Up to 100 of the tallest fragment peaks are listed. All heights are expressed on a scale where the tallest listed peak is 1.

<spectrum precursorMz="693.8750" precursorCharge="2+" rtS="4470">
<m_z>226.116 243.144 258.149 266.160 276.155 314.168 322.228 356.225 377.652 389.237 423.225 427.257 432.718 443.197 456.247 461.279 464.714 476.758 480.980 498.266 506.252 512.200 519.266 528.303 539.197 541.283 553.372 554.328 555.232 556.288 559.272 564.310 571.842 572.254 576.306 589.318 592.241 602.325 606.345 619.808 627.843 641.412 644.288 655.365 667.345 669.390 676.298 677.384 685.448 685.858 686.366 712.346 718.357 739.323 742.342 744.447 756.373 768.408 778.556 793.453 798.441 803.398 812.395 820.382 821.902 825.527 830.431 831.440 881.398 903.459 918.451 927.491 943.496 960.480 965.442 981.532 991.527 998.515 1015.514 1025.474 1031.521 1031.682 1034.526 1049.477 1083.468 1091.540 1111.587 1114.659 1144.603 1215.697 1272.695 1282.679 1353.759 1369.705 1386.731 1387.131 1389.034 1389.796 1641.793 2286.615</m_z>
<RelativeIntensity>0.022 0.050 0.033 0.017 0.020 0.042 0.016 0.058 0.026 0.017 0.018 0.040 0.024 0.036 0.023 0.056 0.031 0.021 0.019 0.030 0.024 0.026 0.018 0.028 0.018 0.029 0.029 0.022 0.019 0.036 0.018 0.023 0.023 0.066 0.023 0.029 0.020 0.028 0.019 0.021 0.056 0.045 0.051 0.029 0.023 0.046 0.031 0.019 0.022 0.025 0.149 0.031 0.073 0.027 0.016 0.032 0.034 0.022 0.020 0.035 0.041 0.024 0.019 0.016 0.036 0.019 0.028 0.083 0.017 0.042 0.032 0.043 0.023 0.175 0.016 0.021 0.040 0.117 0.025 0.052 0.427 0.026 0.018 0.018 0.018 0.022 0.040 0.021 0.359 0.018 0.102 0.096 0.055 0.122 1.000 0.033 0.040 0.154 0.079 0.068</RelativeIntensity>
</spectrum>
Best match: NKLAELEEALQ[+0.9840]K (prob. 99%)
PTMs: deamidation on Q11 | Mass error: -3.4 ppm | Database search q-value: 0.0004 | Protein match: Keratin, type II cytoskeletal 5 (KRT5, P13647) | Protein's organism: Homo sapiens | Precursor neutral mass: 1385.735 Da | Stretches of unproven order: E8-A9, Q11-K12
Peaks accounted for:
- y2, 276.155
- y3, 389.237
- y5, 589.318
- y6, 718.357
- y7, 831.440
- y8, 960.480
- y9, 1031.521
- y10, 1144.603
- y11, 1272.695
- b2, 243.144
- b3, 356.225
- b4, 427.257
- b6, 669.390
- b7, 798.441
- b9, 998.515
- b10, 1111.587
- y11-H2O++, 627.843
- b2-NH3, 226.116
- prec, 1386.731
- int LAE, 314.168

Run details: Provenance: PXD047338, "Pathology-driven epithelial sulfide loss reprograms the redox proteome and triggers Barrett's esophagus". Sample source (organism): Homo sapiens. Sample conditions: material: esophageal biopsy. Proteins were cut into peptides with trypsin. Spectra from timsTOF Pro 2.